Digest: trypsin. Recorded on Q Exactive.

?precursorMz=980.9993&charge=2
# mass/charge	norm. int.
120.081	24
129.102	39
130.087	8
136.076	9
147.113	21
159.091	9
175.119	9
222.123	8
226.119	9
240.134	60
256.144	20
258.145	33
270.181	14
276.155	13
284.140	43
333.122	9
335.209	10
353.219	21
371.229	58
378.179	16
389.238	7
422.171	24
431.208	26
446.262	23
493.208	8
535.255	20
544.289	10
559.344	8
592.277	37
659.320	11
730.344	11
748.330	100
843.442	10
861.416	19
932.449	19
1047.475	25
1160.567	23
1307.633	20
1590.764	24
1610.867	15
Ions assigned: 147.11: y1+ | 378.18: y3+ | 493.21: y4+ | 748.33: y7+ | 861.42: y8+ | 431.21: y8++ | 932.45: y9+ | 1047.48: y10+ | 1160.57: y11+ | 1307.63: y12+ | 1590.76: y14+ | 258.15: b2+ | 371.23: b3+ | 129.10: y1-H2O+ | 130.09: y1-NH3+ | 240.13: b2-H2O+ | 353.22: b3-H2O+ | 256.14: PW-CO internal | 284.14: PW internal | 544.29: LPWF internal | 659.32: PWFLD internal | 120.08: F immonium | 159.09: W immonium
Proposed sequence: EKLPWFLDALPSADC(cam)AK
Chance of being right: 99%
Modified residues: carbamidomethylation on C15 | Elemental formula: C90H137N21O26S | Precursor mass error: +3.9 ppm | Neutral mass: 1959.984 Da | Stretches of unproven order: E1-K2, P4-W5, P11-A13, C15-A16